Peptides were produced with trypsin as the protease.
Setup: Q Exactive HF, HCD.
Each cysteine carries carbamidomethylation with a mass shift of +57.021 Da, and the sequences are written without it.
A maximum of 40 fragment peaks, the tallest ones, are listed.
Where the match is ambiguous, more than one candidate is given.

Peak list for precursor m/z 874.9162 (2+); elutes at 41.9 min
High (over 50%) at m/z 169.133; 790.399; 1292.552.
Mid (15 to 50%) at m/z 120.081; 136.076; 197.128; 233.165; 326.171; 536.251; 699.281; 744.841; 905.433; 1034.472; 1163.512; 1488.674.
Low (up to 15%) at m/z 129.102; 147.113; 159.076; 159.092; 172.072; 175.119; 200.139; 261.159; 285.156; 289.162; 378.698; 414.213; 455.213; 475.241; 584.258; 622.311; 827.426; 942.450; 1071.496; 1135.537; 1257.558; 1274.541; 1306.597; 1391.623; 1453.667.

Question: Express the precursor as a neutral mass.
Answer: It comes to 1747.818 Da, via (m/z − 1.00728) × 2.

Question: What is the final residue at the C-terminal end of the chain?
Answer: Arginine (R).

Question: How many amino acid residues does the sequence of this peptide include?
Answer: The peptide has 14 residues.

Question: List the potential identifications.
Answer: FIPVEEEDPAFWNR - 99%

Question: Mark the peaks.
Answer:
175.119 → y(1)
289.162 → y(2)
475.241 → y(3)
622.311 → y(4)
790.399 → y(6)
905.433 → y(7)
1034.472 → y(8)
1163.512 → y(9)
1292.552 → y(10)
1391.623 → y(11)
1488.674 → y(12)
744.841 → y(12)^2
261.159 → b(2)
1274.541 → y(10)-18
233.165 → a(2)
169.133 → internal PV-28
197.128 → internal PV
326.171 → internal PVE
455.213 → internal PVEE
584.258 → internal PVEEE
699.281 → internal PVEEED
120.081 → immonium F
159.092 → immonium W

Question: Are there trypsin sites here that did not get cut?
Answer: Count: 0.